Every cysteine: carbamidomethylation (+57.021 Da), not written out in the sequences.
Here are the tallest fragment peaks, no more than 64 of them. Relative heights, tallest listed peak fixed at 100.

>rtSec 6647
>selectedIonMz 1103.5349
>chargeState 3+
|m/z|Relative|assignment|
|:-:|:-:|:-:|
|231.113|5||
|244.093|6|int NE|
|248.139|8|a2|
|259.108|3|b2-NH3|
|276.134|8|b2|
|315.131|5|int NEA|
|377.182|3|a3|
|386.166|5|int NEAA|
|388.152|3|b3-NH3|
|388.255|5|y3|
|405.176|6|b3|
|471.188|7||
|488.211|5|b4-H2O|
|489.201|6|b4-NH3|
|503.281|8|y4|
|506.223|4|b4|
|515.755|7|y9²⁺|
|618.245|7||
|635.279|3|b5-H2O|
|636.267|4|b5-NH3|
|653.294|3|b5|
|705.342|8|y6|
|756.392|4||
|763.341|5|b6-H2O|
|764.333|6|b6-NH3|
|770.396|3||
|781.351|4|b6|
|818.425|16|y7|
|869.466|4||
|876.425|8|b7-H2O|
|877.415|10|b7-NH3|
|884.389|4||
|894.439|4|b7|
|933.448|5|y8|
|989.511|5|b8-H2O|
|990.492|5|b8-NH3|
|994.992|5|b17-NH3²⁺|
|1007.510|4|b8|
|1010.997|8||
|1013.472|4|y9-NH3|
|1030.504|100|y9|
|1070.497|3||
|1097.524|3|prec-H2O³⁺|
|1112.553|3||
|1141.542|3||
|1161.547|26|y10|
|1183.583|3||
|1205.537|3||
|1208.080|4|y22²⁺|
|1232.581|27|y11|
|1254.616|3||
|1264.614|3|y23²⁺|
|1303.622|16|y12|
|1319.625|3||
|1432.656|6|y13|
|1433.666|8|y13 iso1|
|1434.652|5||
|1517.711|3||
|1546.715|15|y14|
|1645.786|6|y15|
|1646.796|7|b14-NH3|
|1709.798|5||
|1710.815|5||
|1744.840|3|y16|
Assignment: QFETFQILNEKGEVVNEAAMPDLSDDQLK (99%)
Chemical formula: C144H226N36O51S; Precursor mass error: -2.7 ppm; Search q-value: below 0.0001; Source protein: Pyruvate dehydrogenase E1 component subunit alpha (BATR1942_05060, A0ABN3Z841); Precursor neutral mass: 3307.583 Da; Order not shown by the fragments: Q1-F2, N9-E13, S24-D25, Q27-K29

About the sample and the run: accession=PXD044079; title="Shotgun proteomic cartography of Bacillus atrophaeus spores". Sample origin: Bacillus atrophaeus ATCC 9372. Sample details: strain: ATCC 9372; material: spores; extract: SDS-PAGE single band, trypsin digest. Peptides were produced with trypsin as the protease. These spectra were measured on Q Exactive HF.